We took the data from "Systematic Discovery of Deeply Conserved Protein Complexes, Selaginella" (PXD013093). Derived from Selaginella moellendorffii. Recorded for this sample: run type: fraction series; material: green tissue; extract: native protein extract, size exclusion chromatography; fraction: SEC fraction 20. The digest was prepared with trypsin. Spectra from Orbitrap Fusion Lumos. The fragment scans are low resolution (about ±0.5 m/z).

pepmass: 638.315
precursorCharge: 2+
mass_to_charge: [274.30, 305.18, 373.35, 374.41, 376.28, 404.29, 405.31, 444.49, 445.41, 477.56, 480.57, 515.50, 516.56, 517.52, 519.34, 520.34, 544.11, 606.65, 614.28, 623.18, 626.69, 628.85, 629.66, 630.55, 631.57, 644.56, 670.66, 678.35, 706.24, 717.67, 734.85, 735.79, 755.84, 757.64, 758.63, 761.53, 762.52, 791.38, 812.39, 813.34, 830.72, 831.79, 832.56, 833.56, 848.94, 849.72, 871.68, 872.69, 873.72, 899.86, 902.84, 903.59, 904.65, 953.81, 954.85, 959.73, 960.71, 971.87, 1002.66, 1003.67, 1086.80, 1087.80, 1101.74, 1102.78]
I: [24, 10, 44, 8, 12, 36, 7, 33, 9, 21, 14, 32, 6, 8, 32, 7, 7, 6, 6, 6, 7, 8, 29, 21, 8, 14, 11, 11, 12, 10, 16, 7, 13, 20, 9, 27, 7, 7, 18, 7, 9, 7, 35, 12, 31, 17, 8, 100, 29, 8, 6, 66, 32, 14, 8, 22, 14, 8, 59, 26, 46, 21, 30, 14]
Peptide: [Acetyl]-M[Oxidation]DVDLEAAVVR
ID confidence: high, 99%
Explained intensity: 73%
Bond coverage: 10 of 10
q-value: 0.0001
Assignments: 274.30 (y2), 373.35 (y3), 444.49 (y4), 515.50 (y5), 644.56 (y6), 757.64 (y7), 872.69 (y8), 971.87 (y9), 1086.80 (y10), 544.11 (y10++), 305.18 (b2), 404.29 (b3), 519.34 (b4), 761.53 (b6), 832.56 (b7), 903.59 (b8), 1002.66 (b9), 1101.74 (b10), 626.69 (y6-H2O), 477.56 (y9-H2O++), 376.28 (a3), 629.66 (p-H2O++), 374.41 (y3 iso1), 405.31 (b3 iso1), 445.41 (y4 iso1), 516.56 (y5 iso1), 520.34 (b4 iso1), 758.63 (y7 iso1), 762.52 (b6 iso1), 833.56 (b7 iso1), 873.72 (y8 iso1), 904.65 (b8 iso1), 1003.67 (b9 iso1), 1087.80 (y10 iso1), 1102.78 (b10 iso1)